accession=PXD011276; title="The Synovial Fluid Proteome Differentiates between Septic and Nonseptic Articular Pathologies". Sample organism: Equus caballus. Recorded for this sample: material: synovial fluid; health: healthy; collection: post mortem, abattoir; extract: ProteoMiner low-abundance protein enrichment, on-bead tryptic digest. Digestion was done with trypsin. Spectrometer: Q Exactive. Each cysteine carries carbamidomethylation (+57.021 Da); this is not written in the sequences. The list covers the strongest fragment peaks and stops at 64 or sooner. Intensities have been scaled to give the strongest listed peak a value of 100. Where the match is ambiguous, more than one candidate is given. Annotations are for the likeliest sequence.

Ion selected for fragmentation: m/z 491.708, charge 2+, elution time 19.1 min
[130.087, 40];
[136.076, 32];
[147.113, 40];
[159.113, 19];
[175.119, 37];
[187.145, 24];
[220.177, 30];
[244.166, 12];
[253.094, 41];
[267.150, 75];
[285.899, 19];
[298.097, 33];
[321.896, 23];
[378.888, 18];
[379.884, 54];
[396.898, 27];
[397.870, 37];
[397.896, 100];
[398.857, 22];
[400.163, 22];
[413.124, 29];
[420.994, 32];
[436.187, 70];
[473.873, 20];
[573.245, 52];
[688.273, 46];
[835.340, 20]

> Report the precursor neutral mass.
It is 981.401 Da, since (m/z − 1.00728) × 2 gives that value.

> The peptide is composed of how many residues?
Number of residues: 7.

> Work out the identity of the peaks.
267.150 a2, 436.187 y3, 573.245 y4, 688.273 y5, 147.113 y1, 130.087 y1-NH3, 413.124 internal-DHC, 400.163 internal-FDH, 835.340 y6

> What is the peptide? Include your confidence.
FFDHCEK
Probability correct: 0.99